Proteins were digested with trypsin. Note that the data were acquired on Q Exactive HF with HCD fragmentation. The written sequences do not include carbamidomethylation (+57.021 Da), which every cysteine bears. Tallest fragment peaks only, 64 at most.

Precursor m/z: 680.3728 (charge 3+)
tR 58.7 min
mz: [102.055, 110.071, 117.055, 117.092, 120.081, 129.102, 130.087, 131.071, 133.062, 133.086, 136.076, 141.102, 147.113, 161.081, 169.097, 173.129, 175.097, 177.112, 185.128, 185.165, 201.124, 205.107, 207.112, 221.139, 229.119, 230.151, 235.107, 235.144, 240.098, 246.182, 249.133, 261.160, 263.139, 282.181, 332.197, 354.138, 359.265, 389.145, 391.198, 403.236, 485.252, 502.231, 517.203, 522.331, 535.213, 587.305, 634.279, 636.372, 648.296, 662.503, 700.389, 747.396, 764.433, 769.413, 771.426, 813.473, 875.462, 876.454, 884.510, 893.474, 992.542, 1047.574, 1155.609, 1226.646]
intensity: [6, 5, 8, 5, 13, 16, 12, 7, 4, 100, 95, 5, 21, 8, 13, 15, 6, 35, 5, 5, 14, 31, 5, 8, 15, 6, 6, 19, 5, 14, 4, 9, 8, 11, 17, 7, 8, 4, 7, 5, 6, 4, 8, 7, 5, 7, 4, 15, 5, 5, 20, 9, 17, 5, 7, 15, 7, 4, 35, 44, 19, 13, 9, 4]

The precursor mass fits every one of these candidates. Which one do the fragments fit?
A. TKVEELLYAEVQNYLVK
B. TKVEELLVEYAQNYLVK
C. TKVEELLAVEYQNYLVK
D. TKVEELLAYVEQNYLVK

(D)
The matched b and y ions number 13 for A, 11 for B, 13 for C and 16 for D.

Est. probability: 0.99
Fragment assignments: 102.055 -> imm E | 129.102 -> y1-18 | 130.087 -> y1-17 | 136.076 -> imm Y | 147.113 -> y1 | 185.128 -> LA internal | 201.124 -> VE-28 internal | 207.112 -> AY-28 internal | 229.119 -> VE internal | 230.151 -> b2 | 235.107 -> AY internal | 235.144 -> YV-28 internal | 246.182 -> y2 | 263.139 -> YV internal | 359.265 -> y3 | 391.198 -> NYL internal | 522.331 -> y4 | 535.213 -> EQNY internal | 587.305 -> b5 | 636.372 -> y5 | 700.389 -> b6 | 764.433 -> y6 | 813.473 -> b7 | 875.462 -> y7-18 | 876.454 -> y7-17 | 884.510 -> b8 | 893.474 -> y7 | 992.542 -> y8 | 1047.574 -> b9 | 1155.609 -> y9 | 1226.646 -> y10